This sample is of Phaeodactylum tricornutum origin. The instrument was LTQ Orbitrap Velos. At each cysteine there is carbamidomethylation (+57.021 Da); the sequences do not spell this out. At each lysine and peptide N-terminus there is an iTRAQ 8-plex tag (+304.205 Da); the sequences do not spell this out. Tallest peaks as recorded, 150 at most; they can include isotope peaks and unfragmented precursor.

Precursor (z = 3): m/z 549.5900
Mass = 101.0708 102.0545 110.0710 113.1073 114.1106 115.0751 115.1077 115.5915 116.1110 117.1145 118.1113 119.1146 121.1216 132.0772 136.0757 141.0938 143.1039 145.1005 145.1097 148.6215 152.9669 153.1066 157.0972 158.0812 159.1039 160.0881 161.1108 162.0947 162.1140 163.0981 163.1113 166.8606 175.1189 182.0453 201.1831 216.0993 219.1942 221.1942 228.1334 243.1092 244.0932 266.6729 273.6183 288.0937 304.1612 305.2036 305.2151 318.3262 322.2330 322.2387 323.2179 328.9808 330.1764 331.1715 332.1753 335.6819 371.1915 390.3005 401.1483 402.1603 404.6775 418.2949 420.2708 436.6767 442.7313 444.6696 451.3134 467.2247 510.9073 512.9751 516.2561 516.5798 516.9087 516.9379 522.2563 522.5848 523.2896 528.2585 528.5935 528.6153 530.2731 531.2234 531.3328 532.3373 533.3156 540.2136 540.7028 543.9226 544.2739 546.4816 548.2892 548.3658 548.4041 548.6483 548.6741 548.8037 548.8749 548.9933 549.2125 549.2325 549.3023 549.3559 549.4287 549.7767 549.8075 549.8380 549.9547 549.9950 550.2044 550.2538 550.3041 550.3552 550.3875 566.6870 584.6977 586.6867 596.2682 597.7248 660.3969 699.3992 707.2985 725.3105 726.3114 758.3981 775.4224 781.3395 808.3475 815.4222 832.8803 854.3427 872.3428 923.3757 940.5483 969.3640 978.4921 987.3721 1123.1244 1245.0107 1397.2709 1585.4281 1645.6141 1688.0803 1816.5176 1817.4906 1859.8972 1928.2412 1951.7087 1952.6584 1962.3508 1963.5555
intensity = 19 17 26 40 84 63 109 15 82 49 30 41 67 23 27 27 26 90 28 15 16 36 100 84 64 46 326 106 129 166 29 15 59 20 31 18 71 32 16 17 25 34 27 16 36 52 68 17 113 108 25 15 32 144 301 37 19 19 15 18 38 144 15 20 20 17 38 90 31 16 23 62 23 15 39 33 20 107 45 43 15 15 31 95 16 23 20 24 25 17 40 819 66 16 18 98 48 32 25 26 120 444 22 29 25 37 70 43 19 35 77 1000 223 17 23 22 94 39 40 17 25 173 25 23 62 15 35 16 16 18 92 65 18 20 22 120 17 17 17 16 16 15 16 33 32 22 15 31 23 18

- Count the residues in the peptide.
  It has 10 residues.

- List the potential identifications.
  1. INQDM[+15.9949]EEYER - 99%

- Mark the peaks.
  - 101.0708: imm Q
- 102.0545: imm E
- 113.1073: reporter ion
- 114.1106: reporter ion
- 115.1077: reporter ion
- 116.1110: reporter ion
- 117.1145: reporter ion
- 118.1113: reporter ion
- 119.1146: reporter ion
- 121.1216: reporter ion
- 136.0757: imm Y
- 175.1189: y1
- 304.1612: y2
- 305.2151: cleaved tag
- 390.3005: a1
- 404.6775: y6-CH4SO++
- 418.2949: b1
- 436.6767: y6++
- 467.2247: y3
- 528.2585: prec-CH4SO+++
- 528.5935: prec-CH4SO+++ M+1
- 532.3373: b2
- 543.9226: prec-NH3+++
- 596.2682: y4
- 660.3969: b3
- 707.2985: y5-H2O
- 725.3105: y5
- 726.3114: y5 M+1
- 758.3981: b4-NH3
- 775.4224: b4
- 808.3475: y6-CH4SO
- 854.3427: y6-H2O
- 872.3428: y6
- 923.3757: y7-CH4SO
- 969.3640: y7-H2O
- 987.3721: y7

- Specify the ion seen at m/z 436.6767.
  The annotation at m/z 436.6767 is y6++, which stands for the last 6 residues (MEEYER), charge 2+.